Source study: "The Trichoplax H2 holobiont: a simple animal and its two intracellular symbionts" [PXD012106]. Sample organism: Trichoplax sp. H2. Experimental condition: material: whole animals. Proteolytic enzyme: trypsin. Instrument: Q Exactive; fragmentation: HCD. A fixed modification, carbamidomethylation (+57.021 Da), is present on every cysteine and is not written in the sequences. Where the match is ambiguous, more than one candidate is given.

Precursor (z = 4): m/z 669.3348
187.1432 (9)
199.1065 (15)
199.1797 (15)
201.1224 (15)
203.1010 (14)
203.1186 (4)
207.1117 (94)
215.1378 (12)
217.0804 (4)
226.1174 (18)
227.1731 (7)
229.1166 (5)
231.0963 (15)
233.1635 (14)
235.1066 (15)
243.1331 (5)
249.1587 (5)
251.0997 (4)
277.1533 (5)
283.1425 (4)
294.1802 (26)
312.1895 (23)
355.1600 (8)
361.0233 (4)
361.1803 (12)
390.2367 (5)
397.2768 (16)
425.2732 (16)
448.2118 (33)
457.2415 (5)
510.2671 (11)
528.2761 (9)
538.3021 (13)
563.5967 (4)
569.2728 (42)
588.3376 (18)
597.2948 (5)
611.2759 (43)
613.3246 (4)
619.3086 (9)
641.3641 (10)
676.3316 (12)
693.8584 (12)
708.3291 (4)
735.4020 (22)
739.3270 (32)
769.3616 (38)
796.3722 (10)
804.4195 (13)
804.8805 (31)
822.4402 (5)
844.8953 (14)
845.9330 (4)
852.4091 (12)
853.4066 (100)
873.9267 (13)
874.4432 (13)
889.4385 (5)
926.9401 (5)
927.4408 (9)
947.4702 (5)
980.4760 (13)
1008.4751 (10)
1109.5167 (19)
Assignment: SFPTLIYFPAGENKEQIQYSGER - 99%
Chemical formula: C122H180N30O38
Monoisotopic mass: 2673.3075 Da
Precursor error: +1.0 ppm
Explained intensity: 80%
Cleavages seen: 15 of 22
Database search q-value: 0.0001
Protein: Protein disulfide-isomerase (TRIADDRAFT_52862, B3RMN2)
Precursor neutral mass: 2673.310 Da
Order taken from the database: S1-F2, P3-I6, G11-E12, G21-R23
Peak annotations: 187.1432 = internal TL-28; 199.1065 = internal PT; 199.1797 = internal LI-28; 207.1117 = a(2); 215.1378 = internal TL; 226.1174 = internal PAG; 227.1731 = internal LI; 235.1066 = b(2); 249.1587 = internal IY-28; 251.0997 = internal YS; 277.1533 = internal IY; 294.1802 = internal PTL-18; 312.1895 = internal PTL; 355.1600 = internal PAGE; 361.1803 = y(3); 390.2367 = internal LIY; 425.2732 = internal PTLI; 448.2118 = y(4); 528.2761 = b(5)-18; 569.2728 = y(15)^3; 588.3376 = internal PTLIY; 597.2948 = internal PAGENK; 611.2759 = y(5); 619.3086 = y(10)^2; 641.3641 = b(6)-18; 676.3316 = y(11)^2; 735.4020 = internal PTLIYF; 739.3270 = y(6); 769.3616 = y(13)^2; 796.3722 = y(14)-17^2; 804.4195 = b(7)-18; 804.8805 = y(14)^2; 822.4402 = b(7); 844.8953 = y(15)-17^2; 852.4091 = y(7); 853.4066 = y(15)^2; 926.9401 = y(16)^2; 927.4408 = y(16)^2 iso1; 980.4760 = y(8); 1008.4751 = y(17)^2; 1109.5167 = y(9)